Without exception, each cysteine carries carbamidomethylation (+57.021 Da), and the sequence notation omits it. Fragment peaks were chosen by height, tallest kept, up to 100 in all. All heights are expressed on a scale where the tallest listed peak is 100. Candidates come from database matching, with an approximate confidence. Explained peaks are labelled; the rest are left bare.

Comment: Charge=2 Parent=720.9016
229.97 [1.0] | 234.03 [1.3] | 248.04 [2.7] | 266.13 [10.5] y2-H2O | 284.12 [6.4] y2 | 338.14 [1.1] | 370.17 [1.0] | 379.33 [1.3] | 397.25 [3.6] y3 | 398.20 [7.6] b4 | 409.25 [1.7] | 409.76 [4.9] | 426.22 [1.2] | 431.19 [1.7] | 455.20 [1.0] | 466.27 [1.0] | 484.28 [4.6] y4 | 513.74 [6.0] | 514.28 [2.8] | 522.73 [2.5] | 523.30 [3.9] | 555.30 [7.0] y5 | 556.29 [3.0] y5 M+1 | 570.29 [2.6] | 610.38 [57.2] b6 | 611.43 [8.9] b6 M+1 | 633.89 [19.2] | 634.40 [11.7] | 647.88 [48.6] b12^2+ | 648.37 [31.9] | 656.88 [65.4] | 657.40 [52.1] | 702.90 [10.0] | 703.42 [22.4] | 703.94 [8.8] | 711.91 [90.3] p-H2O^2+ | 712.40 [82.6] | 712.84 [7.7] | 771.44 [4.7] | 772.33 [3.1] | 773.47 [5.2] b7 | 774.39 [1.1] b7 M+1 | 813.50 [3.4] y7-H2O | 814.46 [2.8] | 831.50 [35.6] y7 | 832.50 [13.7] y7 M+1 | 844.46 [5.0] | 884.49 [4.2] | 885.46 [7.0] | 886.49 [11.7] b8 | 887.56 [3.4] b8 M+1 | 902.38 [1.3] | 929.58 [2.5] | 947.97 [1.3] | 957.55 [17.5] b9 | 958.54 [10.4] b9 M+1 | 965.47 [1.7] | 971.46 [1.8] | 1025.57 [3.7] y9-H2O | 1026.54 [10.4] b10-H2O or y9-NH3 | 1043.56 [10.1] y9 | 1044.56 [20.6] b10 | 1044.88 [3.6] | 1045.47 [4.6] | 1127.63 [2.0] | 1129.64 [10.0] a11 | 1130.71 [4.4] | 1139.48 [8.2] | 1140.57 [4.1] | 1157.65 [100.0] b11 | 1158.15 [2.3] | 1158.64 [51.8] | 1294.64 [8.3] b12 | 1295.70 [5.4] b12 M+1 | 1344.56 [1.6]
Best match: ALGRPDYLASLHK
Conf.: 99%
PTMs: none
Elemental formula: C65H105N19O18
Calculated monoisotopic mass: 1439.7885 Da
Error: +0.1 ppm
Explained intensity: 53%
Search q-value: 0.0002
Protein match: superoxide dismutase (BAE27_00465, A0A1E7YR88)
Position in protein: 170-182
Taxon: Acidithiobacillus caldus
Order not fixed by the main ion series: A1-R4, P5-D6

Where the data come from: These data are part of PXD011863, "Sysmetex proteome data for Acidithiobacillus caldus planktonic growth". Organism of origin: Acidithiobacillus caldus. Experimental condition: material: planktonic cells. Digestion of the proteins employed trypsin. Acquisition instrument: LTQ Orbitrap Elite. MS2 resolution: low (0.5 m/z tolerance).